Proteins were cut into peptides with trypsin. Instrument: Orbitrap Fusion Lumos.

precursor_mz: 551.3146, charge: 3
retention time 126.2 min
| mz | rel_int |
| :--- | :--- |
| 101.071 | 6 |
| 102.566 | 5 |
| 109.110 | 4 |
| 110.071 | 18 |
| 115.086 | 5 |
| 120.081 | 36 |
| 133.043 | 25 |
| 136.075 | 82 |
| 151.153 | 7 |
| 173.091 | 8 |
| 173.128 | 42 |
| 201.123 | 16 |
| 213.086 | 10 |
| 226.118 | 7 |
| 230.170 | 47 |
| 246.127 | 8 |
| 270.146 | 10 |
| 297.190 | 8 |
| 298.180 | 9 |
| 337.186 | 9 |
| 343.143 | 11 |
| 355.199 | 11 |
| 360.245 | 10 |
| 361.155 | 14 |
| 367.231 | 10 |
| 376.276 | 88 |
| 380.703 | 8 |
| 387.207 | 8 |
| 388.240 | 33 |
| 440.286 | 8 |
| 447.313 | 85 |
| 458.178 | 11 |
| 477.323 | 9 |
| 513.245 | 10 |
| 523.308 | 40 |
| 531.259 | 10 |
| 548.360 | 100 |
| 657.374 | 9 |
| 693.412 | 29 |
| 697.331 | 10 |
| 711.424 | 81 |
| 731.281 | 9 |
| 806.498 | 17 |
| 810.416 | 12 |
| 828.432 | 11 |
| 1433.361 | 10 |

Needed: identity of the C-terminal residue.
It is lysine (K).

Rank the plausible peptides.
SLC[Carbamidomethyl]LGPSLIYTAK[TMT6plex], 99%

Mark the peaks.
imm C(cam) (133.04), imm Y (136.08), TA internal (173.09), a2 (173.13), b2 (201.12), whole tag (230.17), b3-18 (343.14), LGPS internal (355.20), b3 (361.16), y1 (376.28), LC[Carbamidomethyl]L internal (387.21), y2 (447.31), b5-18 (513.25), b5 (531.26), y3 (548.36), y4-18 (693.41), b7-18 (697.33), y4 (711.42), y5-18 (806.50), b8-18 (810.42), b8 (828.43)

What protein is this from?
Succinate dehydrogenase cytochrome b560 subunit, mitochondrial (SDHC, A0ABI7XSM6), residues 120 to 132.